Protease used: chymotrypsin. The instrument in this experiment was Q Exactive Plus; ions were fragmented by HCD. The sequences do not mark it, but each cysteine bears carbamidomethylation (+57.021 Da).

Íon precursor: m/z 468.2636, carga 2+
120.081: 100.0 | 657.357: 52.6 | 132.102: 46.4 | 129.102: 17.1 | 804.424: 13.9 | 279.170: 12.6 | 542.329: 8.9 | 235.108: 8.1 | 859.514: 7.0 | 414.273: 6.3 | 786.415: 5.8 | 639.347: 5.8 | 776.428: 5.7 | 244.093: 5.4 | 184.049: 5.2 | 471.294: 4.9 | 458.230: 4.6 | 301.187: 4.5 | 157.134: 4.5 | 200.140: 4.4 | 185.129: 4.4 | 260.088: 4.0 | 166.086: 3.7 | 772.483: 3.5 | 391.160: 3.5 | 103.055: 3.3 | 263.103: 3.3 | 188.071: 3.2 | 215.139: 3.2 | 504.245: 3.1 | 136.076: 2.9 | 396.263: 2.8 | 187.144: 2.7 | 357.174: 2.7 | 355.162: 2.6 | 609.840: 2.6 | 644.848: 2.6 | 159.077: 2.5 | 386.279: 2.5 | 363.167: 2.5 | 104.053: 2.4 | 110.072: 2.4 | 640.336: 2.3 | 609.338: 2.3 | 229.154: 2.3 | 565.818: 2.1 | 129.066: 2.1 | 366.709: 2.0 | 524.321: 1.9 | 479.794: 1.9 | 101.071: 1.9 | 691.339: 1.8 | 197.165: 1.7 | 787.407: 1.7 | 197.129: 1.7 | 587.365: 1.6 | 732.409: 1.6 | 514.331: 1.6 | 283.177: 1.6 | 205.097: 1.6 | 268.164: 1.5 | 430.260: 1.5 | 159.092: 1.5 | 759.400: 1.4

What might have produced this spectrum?
KATIGADFL
Assignment confidence: confident

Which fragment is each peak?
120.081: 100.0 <F immonium> | 657.357: 52.6 <b7> | 132.102: 46.4 <y1> | 129.102: 17.1 <?> | 804.424: 13.9 <b8> | 279.170: 12.6 <y2> | 542.329: 8.9 <b6> | 235.108: 8.1 <int. DF-CO> | 859.514: 7.0 <?> | 414.273: 6.3 <b4> | 786.415: 5.8 <b8-H2O> | 639.347: 5.8 <b7-H2O> | 776.428: 5.7 <a8> | 244.093: 5.4 <int. GAD> | 184.049: 5.2 <?> | 471.294: 4.9 <b5> | 458.230: 4.6 <?> | 301.187: 4.5 <b3> | 157.134: 4.5 <?> | 200.140: 4.4 <b2> | 185.129: 4.4 <?> | 260.088: 4.0 <?> | 166.086: 3.7 <?> | 772.483: 3.5 <?> | 391.160: 3.5 <int. GADF> | 103.055: 3.3 <?> | 263.103: 3.3 <int. DF> | 188.071: 3.2 <?> | 215.139: 3.2 <int. TI> | 504.245: 3.1 <y5-H2O> | 136.076: 2.9 <?> | 396.263: 2.8 <b4-H2O> | 187.144: 2.7 <int. TI-CO> | 357.174: 2.7 <int. IGAD> | 355.162: 2.6 <?> | 609.840: 2.6 <?> | 644.848: 2.6 <?> | 159.077: 2.5 <?> | 386.279: 2.5 <a4> | 363.167: 2.5 <?> | 104.053: 2.4 <?> | 110.072: 2.4 <?> | 640.336: 2.3 <b7-NH3> | 609.338: 2.3 <?> | 229.154: 2.3 <?> | 565.818: 2.1 <?> | 129.066: 2.1 <int. GA> | 366.709: 2.0 <?> | 524.321: 1.9 <b6-H2O> | 479.794: 1.9 <?> | 101.071: 1.9 <int. GA-CO> | 691.339: 1.8 <?> | 197.165: 1.7 <?> | 787.407: 1.7 <?> | 197.129: 1.7 <int. TI-H2O> | 587.365: 1.6 <?> | 732.409: 1.6 <?> | 514.331: 1.6 <a6> | 283.177: 1.6 <b3-H2O> | 205.097: 1.6 <?> | 268.164: 1.5 <?> | 430.260: 1.5 <?> | 159.092: 1.5 <?> | 759.400: 1.4 <?>

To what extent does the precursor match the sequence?
Expected m/z 468.2635; deviation +0.3 ppm.

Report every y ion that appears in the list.
y1 and y2.

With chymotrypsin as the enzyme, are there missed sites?
Total missed: 1 (after F8).

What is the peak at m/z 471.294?
m/z 471.294 is assigned as b5, that is, the first 5 residues (KATIG), charge 1+.